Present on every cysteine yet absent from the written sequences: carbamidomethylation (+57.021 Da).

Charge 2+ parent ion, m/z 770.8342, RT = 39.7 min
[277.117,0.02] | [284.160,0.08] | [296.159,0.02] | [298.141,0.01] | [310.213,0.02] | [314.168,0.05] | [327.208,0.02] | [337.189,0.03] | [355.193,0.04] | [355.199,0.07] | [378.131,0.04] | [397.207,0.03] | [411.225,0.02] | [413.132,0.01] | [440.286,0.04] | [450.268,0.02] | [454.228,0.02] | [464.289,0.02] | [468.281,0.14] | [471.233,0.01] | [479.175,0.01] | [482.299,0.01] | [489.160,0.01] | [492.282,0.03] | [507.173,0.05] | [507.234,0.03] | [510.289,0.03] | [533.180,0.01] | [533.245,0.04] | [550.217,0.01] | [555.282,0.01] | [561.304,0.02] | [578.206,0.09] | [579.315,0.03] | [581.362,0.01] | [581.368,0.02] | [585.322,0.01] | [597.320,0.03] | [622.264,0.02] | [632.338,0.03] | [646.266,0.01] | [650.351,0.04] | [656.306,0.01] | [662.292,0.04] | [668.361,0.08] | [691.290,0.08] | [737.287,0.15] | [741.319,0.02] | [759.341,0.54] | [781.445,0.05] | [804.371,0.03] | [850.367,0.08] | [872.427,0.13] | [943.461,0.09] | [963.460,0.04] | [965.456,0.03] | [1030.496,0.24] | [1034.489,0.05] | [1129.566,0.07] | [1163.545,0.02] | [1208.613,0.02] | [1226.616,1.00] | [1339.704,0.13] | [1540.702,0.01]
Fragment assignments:
m/z 507.234: y_5
m/z 622.264: y_6
m/z 737.287: y_7
m/z 850.367: y_8
m/z 963.460: y_9
m/z 1034.489: y_10
m/z 1163.545: y_11
m/z 378.131: b_3
m/z 507.173: b_4
m/z 578.206: b_5
m/z 691.290: b_6
m/z 804.371: b_7
m/z 489.160: b_4-H2O
m/z 479.175: a_4
m/z 550.217: a_5
Match: DDFEALLN[Deamidated]DSMGGR (prob. 99%)
Modifications: deamidation on N8
Calculated mass: 1539.6511 Da
Error: +1.8 ppm
Explained intensity: 16%
From protein: 30S ribosomal protein S1 (CCNA_03702, A0A0H3CCW5)
Taxon: Caulobacter vibrioides
Stretches of unproven order: D1-F3, S10-R14

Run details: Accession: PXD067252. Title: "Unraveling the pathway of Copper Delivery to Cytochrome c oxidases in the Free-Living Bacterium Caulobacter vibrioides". Origin (species): Caulobacter vibrioides NA1000. The sample: strain: NA1000; material: whole cells. Peptides were generated by digestion with trypsin. The mass spectrometer was timsTOF Pro.